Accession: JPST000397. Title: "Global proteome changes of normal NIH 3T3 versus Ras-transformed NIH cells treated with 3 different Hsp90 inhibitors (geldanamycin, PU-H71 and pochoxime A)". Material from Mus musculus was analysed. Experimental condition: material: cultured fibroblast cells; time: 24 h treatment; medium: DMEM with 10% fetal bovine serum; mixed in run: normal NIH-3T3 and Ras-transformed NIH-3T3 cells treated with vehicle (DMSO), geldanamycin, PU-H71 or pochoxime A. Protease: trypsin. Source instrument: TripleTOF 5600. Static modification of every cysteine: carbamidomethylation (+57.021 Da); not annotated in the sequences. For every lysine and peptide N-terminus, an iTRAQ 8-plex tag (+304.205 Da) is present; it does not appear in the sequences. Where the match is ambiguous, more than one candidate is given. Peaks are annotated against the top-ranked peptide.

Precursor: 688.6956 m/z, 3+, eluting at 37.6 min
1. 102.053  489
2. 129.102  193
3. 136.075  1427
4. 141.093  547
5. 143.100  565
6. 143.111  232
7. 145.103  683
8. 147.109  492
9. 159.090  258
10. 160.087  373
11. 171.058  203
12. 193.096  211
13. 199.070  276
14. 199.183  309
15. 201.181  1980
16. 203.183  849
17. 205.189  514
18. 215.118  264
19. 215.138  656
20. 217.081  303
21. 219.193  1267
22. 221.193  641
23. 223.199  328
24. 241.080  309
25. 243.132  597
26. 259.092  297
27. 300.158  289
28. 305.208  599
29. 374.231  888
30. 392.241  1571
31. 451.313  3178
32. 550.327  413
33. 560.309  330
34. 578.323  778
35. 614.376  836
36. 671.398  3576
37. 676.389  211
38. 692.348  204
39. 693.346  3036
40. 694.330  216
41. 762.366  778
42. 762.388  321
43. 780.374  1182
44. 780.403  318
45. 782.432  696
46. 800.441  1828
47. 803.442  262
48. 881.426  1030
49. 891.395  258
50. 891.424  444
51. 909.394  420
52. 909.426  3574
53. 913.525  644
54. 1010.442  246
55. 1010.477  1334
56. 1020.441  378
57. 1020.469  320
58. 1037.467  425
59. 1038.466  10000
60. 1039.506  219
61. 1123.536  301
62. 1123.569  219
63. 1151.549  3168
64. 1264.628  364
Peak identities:
* 451.31 = y1
* 614.38 = y2
* 671.40 = y3
* 800.44 = y4
* 913.53 = y5
* 392.24 = b1
* 578.32 = b2
* 693.35 = b3
* 780.37 = b4
* 909.43 = b5
* 1038.47 = b6
* 1151.55 = b7
* 1264.63 = b8
* 782.43 = y4-H2O
* 560.31 = b2-H2O
* 762.37 = b4-H2O
* 1020.44 = b6-H2O
* 550.33 = a2
* 881.43 = a5
* 199.07 = int(SE-H2O)
* 215.14 = int(EI-CO)
* 217.08 = int(SE)
* 241.08 = int(EE-H2O)
* 243.13 = int(EI)
* 259.09 = int(EE)
* 102.05 = imm(E)
* 136.08 = imm(Y)
* 159.09 = imm(W)
* 305.21 = tag ion
Best hit: SWDSEEILEGYK
Estimated confidence: almost certain, 99%
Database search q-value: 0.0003; Protein: Asparagine--tRNA ligase, cytoplasmic (Nars1, Q8BP47); Neutral mass: 2063.065 Da; Order not fixed by the main ion series: none